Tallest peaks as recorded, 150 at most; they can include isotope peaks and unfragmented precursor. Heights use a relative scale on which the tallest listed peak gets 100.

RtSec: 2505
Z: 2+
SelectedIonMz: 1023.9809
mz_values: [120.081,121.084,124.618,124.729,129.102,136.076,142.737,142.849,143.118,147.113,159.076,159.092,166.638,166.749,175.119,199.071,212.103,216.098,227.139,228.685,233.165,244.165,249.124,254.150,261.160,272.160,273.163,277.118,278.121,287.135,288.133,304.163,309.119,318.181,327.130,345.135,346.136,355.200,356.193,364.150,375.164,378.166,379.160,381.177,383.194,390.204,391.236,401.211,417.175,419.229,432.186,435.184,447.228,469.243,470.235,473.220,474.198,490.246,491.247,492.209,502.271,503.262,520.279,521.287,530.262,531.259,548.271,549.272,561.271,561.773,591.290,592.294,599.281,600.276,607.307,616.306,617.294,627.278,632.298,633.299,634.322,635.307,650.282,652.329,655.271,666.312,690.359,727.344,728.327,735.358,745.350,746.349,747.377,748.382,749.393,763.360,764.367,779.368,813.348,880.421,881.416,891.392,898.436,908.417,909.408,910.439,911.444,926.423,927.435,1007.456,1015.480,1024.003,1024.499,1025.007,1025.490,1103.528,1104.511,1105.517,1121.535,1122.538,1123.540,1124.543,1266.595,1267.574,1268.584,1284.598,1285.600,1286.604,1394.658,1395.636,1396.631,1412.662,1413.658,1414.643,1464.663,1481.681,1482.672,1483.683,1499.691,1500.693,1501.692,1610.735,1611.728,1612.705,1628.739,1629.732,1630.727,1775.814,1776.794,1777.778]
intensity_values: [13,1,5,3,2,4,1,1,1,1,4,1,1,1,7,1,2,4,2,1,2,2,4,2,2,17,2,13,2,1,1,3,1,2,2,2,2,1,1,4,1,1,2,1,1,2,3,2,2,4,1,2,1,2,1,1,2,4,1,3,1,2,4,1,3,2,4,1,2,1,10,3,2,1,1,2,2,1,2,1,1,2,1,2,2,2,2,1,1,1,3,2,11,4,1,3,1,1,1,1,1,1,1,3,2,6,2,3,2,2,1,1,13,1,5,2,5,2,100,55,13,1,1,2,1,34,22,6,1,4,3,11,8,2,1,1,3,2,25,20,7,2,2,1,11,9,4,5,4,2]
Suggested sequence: TGIFESQYPNYGVTWER
Chance of being right: 99%
Modifications: none; Formula: C94H131N23O29; Monoisotopic mass: 2045.9483 Da; Share of listed intensity explained: 85%; Bond coverage: 14 of 16; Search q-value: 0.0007; Measured neutral mass: 2045.947 Da; Residues the ladder does not order: T1-G2, P9-N10
Assigned peaks: 120.081 -> Imm-F; 121.084 -> Imm-F isotope; 136.076 -> Imm-Y; 159.076 -> b2; 159.092 -> Imm-W; 175.119 -> y1; 212.103 -> int(PN); 216.098 -> int(SQ); 233.165 -> int(IF-CO); 244.165 -> a3; 249.124 -> int(FE-CO); 254.150 -> b3-H2O; 261.160 -> int(IF); 272.160 -> b3; 273.163 -> b3 isotope; 277.118 -> int(FE); 278.121 -> int(FE) isotope; 287.135 -> y2-NH3; 288.133 -> int(TW); 304.163 -> y2; 318.181 -> int(GIF); 364.150 -> int(FES); 375.164 -> int(YPN); 379.160 -> int(SQY); 390.204 -> int(IFE); 391.236 -> a4; 417.175 -> int(TWE); 419.229 -> b4; 432.186 -> int(PNYG); 473.220 -> y3-NH3; 490.246 -> y3; 491.247 -> y3 isotope; 492.209 -> int(FESQ); 520.279 -> a5; 521.287 -> a5 isotope; 530.262 -> b5-H2O; 531.259 -> int(PNYGV); 548.271 -> b5; 549.272 -> b5 isotope; 561.271 -> y9 2+; 561.773 -> y9 2+ isotope; 591.290 -> y4; 592.294 -> y4 isotope; 607.307 -> a6; 617.294 -> b6-H2O; 635.307 -> b6; 690.359 -> y5; 745.350 -> b7-H2O; 746.349 -> b7-H2O isotope; 747.377 -> y6; 748.382 -> y6 isotope; 763.360 -> b7; 764.367 -> b7 isotope; 898.436 -> a8; 908.417 -> b8-H2O; 909.408 -> b8-NH3; 910.439 -> y7; 911.444 -> y7 isotope; 926.423 -> b8; 1007.456 -> y8-NH3; 1015.480 -> precursor-NH3 2+; 1103.528 -> y9-H2O; 1104.511 -> y9-NH3; 1105.517 -> y9-NH3 isotope; 1121.535 -> y9; 1122.538 -> y9 isotope; 1123.540 -> y9 2nd isotope; 1124.543 -> y9 3rd isotope; 1266.595 -> y10-H2O; 1267.574 -> y10-NH3; 1268.584 -> y10-NH3 isotope; 1284.598 -> y10; 1285.600 -> y10 isotope; 1286.604 -> y10 2nd isotope; 1394.658 -> y11-H2O; 1395.636 -> y11-NH3; 1396.631 -> y11-NH3 isotope; 1412.662 -> y11; 1413.658 -> y11 isotope; 1481.681 -> y12-H2O; 1482.672 -> y12-NH3; 1483.683 -> y12-NH3 isotope; 1499.691 -> y12; 1500.693 -> y12 isotope; 1501.692 -> y12 2nd isotope; 1610.735 -> y13-H2O; 1611.728 -> y13-H2O isotope; 1628.739 -> y13; 1629.732 -> y13 isotope; 1630.727 -> y13 2nd isotope; 1775.814 -> y14

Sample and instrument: The enzyme used for digestion was trypsin. Fragmentation was carried out by HCD, with Q Exactive HF as the instrument.